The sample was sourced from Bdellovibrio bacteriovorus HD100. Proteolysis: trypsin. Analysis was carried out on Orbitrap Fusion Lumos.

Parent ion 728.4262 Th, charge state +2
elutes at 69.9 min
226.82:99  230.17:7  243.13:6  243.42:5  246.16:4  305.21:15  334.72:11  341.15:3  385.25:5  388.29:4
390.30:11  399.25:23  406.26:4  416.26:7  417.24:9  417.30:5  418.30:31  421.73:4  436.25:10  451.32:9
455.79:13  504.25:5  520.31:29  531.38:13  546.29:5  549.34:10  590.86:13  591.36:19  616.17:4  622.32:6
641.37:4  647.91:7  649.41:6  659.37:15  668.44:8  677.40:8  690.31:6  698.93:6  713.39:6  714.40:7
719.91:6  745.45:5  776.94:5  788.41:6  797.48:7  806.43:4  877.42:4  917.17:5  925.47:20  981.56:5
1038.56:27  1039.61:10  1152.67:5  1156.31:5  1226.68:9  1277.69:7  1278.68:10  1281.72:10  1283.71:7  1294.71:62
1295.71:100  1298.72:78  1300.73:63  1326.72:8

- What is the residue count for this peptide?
  Its length is 9 residues.

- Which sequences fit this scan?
  (+304.21)-ILHELELER
Match probability: 99%
Not ruled out: none

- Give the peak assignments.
  305.21 [tag ion], 390.30 [a1+], 399.25 [b4++], 417.24 [y3+], 418.30 [b1+], 455.79 [b5++], 520.31 [b6++], 531.38 [b2+], 546.29 [y4+], 641.37 [b8++], 659.37 [y5+], 668.44 [b3+], 719.91 [precursor-NH3++], 788.41 [y6+], 797.48 [b4+], 925.47 [y7+], 1038.56 [y8+], 1039.61 [b6+]

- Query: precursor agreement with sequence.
  Error -2.7 ppm vs. calculated m/z 728.4282.

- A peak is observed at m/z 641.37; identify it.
  m/z 641.37 corresponds to b8++, i.e. the first 8 residues (ILHELELE), charge 2+.